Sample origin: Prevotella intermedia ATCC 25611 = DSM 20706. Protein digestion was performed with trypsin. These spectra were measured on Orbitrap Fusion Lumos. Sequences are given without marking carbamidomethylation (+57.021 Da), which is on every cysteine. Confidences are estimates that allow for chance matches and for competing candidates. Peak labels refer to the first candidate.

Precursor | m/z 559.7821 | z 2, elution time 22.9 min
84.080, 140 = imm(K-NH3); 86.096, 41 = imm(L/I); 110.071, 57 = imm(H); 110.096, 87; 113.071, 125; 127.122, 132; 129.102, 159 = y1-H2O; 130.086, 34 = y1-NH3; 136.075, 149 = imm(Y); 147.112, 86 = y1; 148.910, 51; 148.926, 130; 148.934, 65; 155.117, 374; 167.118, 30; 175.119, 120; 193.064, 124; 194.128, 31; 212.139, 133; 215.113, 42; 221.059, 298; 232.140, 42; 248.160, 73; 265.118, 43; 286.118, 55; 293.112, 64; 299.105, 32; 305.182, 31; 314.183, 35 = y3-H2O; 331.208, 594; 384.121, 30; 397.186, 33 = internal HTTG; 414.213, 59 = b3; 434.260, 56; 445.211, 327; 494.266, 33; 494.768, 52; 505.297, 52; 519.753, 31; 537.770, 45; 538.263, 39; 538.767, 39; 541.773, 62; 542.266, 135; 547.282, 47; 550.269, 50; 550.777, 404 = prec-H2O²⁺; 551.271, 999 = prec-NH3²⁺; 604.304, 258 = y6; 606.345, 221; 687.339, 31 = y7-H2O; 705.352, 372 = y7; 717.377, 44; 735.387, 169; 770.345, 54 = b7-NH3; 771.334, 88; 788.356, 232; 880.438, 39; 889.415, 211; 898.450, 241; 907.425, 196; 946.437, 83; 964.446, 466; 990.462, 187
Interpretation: IYHTTGNNAK (confidence 0.90)
Modified residues: none | Explained intensity: 33% | Bonds covered: 3 of 9 | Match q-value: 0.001 | Precursor neutral mass: 1117.550 Da